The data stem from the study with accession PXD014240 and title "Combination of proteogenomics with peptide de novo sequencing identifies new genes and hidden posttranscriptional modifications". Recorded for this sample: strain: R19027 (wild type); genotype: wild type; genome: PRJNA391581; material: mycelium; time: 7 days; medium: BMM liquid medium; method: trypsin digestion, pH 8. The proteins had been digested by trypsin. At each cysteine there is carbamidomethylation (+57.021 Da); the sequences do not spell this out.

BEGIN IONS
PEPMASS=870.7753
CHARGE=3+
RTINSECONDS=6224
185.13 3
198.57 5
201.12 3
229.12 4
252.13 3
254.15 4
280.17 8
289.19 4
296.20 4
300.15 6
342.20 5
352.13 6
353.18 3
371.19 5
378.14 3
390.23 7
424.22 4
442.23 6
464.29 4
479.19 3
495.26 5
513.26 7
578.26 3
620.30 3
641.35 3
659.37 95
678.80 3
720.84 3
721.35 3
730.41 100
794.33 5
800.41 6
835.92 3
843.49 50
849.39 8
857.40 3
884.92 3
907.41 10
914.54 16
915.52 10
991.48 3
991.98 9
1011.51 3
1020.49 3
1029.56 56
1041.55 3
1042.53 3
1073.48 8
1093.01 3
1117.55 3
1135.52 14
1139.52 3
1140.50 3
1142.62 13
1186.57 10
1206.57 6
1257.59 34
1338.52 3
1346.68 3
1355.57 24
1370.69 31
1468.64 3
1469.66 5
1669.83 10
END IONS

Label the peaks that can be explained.
- 289.19: y3
- 390.23: y4
- 659.37: y7
- 730.41: y8
- 843.49: y9
- 914.54: y10
- 1029.56: y11
- 185.13: b2
- 352.13: b3
- 1139.52: b10
- 1355.57: b12
- 201.12: y2-17
- 641.35: y7-18
- 254.15: b3-98
- 464.29: b5-98
- 907.41: b8-18
- 1041.55: b10-98
- 1257.59: b12-98
- 1370.69: b13-98
- 1669.83: b16-98
- 229.12: int(LD)
- 300.15: int(LDA)
- 342.20: int(LLD)
- 371.19: int(DAIA)
- 378.14: int(LS(+79.97)P)
- 442.23: int(PTATA)
- 479.19: int(PEHD)
- 513.26: int(PTATAA)

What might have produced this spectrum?
ALS(+79.97)PLPEHDVSELLDAIAPTATAAK - almost certain

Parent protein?
FHA domain-containing protein (SMACR_07418, A0A8S8ZI99), residues 493 to 517.

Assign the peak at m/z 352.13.
That's b3 at m/z 352.13, in other words the first 3 residues (ALS), charge 1+.

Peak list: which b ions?
b2, b3, b10 and b12.